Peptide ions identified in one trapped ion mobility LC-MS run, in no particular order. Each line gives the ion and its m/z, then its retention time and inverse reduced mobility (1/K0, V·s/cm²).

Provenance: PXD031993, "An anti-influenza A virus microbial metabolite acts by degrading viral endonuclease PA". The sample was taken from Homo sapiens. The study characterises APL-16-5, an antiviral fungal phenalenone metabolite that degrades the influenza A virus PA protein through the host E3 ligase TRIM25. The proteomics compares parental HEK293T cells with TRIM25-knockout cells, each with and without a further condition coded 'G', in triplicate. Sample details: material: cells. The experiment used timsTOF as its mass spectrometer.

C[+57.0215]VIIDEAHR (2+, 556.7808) RT 18.1 min; 1/K0 = 0.897
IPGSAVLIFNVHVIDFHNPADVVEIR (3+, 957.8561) RT 83.3 min; 1/K0 = 1.127
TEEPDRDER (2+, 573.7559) RT 6.7 min; 1/K0 = 0.884
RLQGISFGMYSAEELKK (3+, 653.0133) RT 47.9 min; 1/K0 = 0.954
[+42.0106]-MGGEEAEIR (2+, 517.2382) RT 15.1 min; 1/K0 = 0.856
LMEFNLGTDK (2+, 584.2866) RT 50.6 min; 1/K0 = 0.908
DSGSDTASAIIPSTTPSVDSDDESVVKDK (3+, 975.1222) RT 46.9 min; 1/K0 = 1.026
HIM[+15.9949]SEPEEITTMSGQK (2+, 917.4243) RT 24.9 min; 1/K0 = 1.121
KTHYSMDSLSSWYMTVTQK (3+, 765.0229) RT 61.0 min; 1/K0 = 0.906
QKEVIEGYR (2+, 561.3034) RT 12.9 min; 1/K0 = 0.916
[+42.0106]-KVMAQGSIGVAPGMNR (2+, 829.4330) RT 46.0 min; 1/K0 = 1.132
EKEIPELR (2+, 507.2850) RT 19.5 min; 1/K0 = 0.855
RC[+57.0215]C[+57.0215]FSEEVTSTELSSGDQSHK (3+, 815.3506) RT 26.6 min; 1/K0 = 1.054
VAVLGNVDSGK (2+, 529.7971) RT 26.6 min; 1/K0 = 0.872
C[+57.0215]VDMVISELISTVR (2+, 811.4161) RT 86.5 min; 1/K0 = 1.104
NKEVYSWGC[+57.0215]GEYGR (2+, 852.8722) RT 29.9 min; 1/K0 = 1.060
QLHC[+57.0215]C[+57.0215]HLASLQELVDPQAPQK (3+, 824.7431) RT 48.7 min; 1/K0 = 0.982
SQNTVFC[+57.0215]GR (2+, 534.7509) RT 16.2 min; 1/K0 = 0.858
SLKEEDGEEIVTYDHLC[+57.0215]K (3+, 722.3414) RT 34.9 min; 1/K0 = 1.005
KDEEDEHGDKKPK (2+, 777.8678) RT 1.9 min; 1/K0 = 0.979
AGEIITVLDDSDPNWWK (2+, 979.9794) RT 81.5 min; 1/K0 = 1.165
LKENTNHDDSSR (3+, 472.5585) RT 3.8 min; 1/K0 = 0.791
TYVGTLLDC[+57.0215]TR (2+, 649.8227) RT 47.9 min; 1/K0 = 0.959
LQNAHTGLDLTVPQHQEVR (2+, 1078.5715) RT 32.1 min; 1/K0 = 1.234
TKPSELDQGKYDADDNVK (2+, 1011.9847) RT 14.2 min; 1/K0 = 1.151